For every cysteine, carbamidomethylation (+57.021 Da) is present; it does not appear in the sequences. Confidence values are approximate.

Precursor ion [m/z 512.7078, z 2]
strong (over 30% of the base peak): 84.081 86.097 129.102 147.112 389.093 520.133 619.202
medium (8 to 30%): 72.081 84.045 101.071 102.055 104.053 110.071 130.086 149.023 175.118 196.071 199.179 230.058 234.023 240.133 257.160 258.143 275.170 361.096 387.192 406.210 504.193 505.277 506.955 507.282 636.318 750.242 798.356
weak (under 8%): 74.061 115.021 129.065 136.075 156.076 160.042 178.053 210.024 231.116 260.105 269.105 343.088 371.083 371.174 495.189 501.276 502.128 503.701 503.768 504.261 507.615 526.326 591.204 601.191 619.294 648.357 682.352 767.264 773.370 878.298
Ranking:
  DEMNEMQK: probable
PTMs: none
Monoisotopic mass: 1023.4001 Da
Precursor mass error: +0.9 ppm
Intensity explained: 52%
Cleavages seen: 3 of 7
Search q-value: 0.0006
From protein: Dynein regulatory complex subunit 4 (Gas8, Q60779)
Location: 288-295
Measured neutral mass: 1023.401 Da
Matched peaks: 84.05 = imm(E-H2O), 84.08 = imm(K-NH3), 101.07 = imm(Q), 102.06 = imm(E), 104.05 = imm(M), 129.10 = y1-H2O, 130.09 = y1-NH3, 147.11 = y1, 257.16 = y2-H2O, 258.14 = y2-NH3, 275.17 = y2, 406.21 = y3, 503.70 = p-H2O^2, 504.19 = p-NH3^2, 591.20 = a5, 601.19 = b5-H2O, 619.20 = b5, 750.24 = b6, 878.30 = b7

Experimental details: Organisms in this study: Homo sapiens and Mus musculus. Protease for the digest: trypsin. Run on Q Exactive.